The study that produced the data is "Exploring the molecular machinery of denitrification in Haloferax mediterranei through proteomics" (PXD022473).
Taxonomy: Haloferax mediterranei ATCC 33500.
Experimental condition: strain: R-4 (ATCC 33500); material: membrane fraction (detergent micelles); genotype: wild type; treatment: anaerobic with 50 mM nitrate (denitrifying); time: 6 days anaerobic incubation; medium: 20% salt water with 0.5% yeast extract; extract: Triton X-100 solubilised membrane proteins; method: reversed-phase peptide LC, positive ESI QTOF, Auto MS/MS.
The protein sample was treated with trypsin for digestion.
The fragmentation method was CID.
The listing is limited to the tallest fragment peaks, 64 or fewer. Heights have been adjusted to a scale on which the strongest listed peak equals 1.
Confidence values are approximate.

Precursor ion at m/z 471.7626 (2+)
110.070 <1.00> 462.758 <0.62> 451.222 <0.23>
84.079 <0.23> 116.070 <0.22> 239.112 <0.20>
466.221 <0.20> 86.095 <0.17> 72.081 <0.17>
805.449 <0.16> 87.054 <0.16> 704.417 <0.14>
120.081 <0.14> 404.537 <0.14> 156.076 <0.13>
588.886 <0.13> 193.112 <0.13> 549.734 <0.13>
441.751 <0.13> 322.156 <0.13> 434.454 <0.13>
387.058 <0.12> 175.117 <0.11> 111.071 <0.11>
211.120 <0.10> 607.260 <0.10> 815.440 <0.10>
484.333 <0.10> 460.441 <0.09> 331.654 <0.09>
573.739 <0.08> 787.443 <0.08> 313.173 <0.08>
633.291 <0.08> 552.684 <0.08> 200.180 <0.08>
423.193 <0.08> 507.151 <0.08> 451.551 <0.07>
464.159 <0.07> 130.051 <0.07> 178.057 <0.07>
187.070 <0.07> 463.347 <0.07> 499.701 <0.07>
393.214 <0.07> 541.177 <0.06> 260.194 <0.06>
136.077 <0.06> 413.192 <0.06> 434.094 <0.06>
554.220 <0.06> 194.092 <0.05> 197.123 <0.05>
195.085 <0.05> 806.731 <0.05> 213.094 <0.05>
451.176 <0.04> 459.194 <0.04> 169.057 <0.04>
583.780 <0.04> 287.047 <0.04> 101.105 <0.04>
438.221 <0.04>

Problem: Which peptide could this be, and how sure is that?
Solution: HTGYPVLR (fairly high, 95%)

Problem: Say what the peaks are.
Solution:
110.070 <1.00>[immonium H] 462.758 <0.62>[none] 451.222 <0.23>[none]
84.079 <0.23>[none] 116.070 <0.22>[none] 239.112 <0.20>[b2]
466.221 <0.20>[none] 86.095 <0.17>[immonium L/I] 72.081 <0.17>[immonium V]
805.449 <0.16>[y7] 87.054 <0.16>[none] 704.417 <0.14>[none]
120.081 <0.14>[none] 404.537 <0.14>[none] 156.076 <0.13>[none]
588.886 <0.13>[none] 193.112 <0.13>[none] 549.734 <0.13>[none]
441.751 <0.13>[none] 322.156 <0.13>[none] 434.454 <0.13>[none]
387.058 <0.12>[none] 175.117 <0.11>[y1] 111.071 <0.11>[none]
211.120 <0.10>[a2] 607.260 <0.10>[none] 815.440 <0.10>[none]
484.333 <0.10>[none] 460.441 <0.09>[none] 331.654 <0.09>[none]
573.739 <0.08>[none] 787.443 <0.08>[y7-H2O] 313.173 <0.08>[none]
633.291 <0.08>[none] 552.684 <0.08>[none] 200.180 <0.08>[none]
423.193 <0.08>[none] 507.151 <0.08>[none] 451.551 <0.07>[none]
464.159 <0.07>[none] 130.051 <0.07>[none] 178.057 <0.07>[none]
187.070 <0.07>[none] 463.347 <0.07>[none] 499.701 <0.07>[none]
393.214 <0.07>[none] 541.177 <0.06>[none] 260.194 <0.06>[none]
136.077 <0.06>[immonium Y] 413.192 <0.06>[none] 434.094 <0.06>[none]
554.220 <0.06>[none] 194.092 <0.05>[none] 197.123 <0.05>[none]
195.085 <0.05>[none] 806.731 <0.05>[none] 213.094 <0.05>[none]
451.176 <0.04>[none] 459.194 <0.04>[b4] 169.057 <0.04>[none]
583.780 <0.04>[none] 287.047 <0.04>[none] 101.105 <0.04>[none]
438.221 <0.04>[none]

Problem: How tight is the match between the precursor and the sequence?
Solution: The deviation from the calculated m/z of 471.7614 is +2.5 ppm.

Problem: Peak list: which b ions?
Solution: b2 and b4.

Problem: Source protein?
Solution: Zinc metalloprotease (C439_09015, M0J0Q4), residues 285 to 292; it is shared, with other genes numbering 1.

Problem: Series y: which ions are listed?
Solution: y1 and y7.